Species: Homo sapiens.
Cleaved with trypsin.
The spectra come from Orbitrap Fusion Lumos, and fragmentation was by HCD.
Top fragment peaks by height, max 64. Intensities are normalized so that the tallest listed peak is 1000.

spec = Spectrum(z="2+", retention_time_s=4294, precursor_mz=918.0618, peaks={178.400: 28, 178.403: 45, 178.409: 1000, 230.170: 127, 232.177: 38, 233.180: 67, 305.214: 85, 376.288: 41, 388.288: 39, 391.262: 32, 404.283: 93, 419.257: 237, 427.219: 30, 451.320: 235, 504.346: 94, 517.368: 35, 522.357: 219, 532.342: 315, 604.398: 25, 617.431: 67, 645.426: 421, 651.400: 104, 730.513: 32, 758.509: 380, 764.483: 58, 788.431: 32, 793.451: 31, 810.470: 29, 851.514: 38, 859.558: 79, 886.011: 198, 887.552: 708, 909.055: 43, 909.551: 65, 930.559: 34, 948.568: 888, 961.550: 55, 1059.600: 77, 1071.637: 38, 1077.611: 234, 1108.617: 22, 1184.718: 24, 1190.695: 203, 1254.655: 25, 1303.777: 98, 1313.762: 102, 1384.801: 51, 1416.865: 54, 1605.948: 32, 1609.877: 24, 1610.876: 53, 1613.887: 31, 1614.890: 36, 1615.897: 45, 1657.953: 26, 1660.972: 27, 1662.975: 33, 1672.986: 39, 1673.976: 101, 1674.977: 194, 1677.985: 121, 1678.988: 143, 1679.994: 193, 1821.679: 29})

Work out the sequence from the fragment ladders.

With m/z 918.0618 and charge 2+, the precursor has a neutral mass of 1834.109 Da.

The y-ion series, read from the C-terminus, with a start of 19.018 (water plus a proton):
y1 451.320: +432.302 = K(+304.21)
y2 522.357: +71.037 = A
y3 651.400: +129.043 = E
y4 764.483: +113.083 = L/I
y5 851.514: +87.031 = S
y6 948.568: +97.054 = P
y7 1077.611: +129.043 = E
y8 1190.695: +113.084 = L/I
y9 1303.777: +113.082 = L/I
y10 1416.865: +113.088 = L/I
Mass difference, last y ion to MH+: 418.25 = N with the terminal +304.21

b ladder from the N-terminus, baseline proton = 1.007:
b1 419.257: +418.250 = N with the terminal +304.21
b2 532.342: +113.085 = L/I
b3 645.426: +113.084 = L/I
b4 758.509: +113.083 = L/I
b5 887.552: +129.043 = E
b7 1071.637: +184.085 = a gap (could be P + S, in either order)
b8 1184.718: +113.081 = L/I
b9 1313.762: +129.044 = E
b10 1384.801: +71.039 = A
From the last b ion to the whole peptide (MH+ - H2O): 432.30 = K(+304.21)

The peptide comes out as [TMTpro]-NLLLEPSLEAK[TMTpro], calculated mass 1834.106 Da. The steps do not tell L from I, so the letters chosen there are not shown by the ladders.

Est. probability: 99%
Annotated peaks: y1 at 451.32; y2 at 522.36; y3 at 651.40; y4 at 764.48; y5 at 851.51; y6 at 948.57; y7 at 1077.61; y8 at 1190.70; y9 at 1303.78; y10 at 1416.87; b1 at 419.26; b2 at 532.34; b3 at 645.43; b4 at 758.51; b5 at 887.55; b7 at 1071.64; b8 at 1184.72; b9 at 1313.76; b10 at 1384.80; y6-H2O at 930.56; y7-H2O at 1059.60; a1 at 391.26; a2 at 504.35; a3 at 617.43; a4 at 730.51; a5 at 859.56; prec-H2O^2+ at 909.06; prec-NH3^2+ at 909.55; int. LEPS at 427.22; tag ion at 305.21